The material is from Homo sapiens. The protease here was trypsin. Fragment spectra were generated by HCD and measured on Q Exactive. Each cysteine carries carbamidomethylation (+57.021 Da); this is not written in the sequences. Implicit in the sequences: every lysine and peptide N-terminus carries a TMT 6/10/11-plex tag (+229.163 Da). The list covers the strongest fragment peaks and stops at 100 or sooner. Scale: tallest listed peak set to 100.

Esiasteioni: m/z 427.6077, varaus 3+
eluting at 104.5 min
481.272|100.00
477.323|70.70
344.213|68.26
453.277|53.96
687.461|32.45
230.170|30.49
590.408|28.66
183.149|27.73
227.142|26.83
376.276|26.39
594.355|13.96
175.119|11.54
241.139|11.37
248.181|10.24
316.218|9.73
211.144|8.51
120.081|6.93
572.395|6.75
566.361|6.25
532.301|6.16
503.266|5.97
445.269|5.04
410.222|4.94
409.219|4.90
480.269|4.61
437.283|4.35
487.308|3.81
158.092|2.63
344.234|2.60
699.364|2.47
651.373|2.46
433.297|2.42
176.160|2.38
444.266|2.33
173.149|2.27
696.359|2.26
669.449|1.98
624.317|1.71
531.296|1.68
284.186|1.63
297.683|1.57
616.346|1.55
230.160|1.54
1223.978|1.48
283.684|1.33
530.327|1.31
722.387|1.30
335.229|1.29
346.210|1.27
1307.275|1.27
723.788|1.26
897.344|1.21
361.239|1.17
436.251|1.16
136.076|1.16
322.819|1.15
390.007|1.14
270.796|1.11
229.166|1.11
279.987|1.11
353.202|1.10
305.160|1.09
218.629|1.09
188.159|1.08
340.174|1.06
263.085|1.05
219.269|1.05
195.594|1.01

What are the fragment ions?
376.28 = y1 | 477.32 = y2 | 590.41 = y3 | 687.46 = y4 | 344.23 = y4^2+ | 344.21 = b1 | 481.27 = b2 | 241.14 = b2^2+ | 594.36 = b3 | 297.68 = b3^2+ | 346.21 = b4^2+ | 453.28 = b6^2+ | 230.16 = y2-H2O^2+ | 572.40 = y3-H2O | 669.45 = y4-H2O | 335.23 = y4-H2O^2+ | 444.27 = b6-H2O^2+ | 316.22 = a1 | 566.36 = a3 | 183.15 = int. LP-CO | 211.14 = int. LP | 230.17 = intact tag

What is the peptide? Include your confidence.
NHLPLTK
Assignment confidence: confident

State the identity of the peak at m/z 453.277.
Assignment for m/z 453.277: b6^2+, i.e. the first 6 residues (NHLPLT), charge 2+.

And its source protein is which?
GH3 domain-containing protein (GHDC, Q8N2G8), residues 95 to 101.

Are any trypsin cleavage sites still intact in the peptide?
Missed cleavages: none.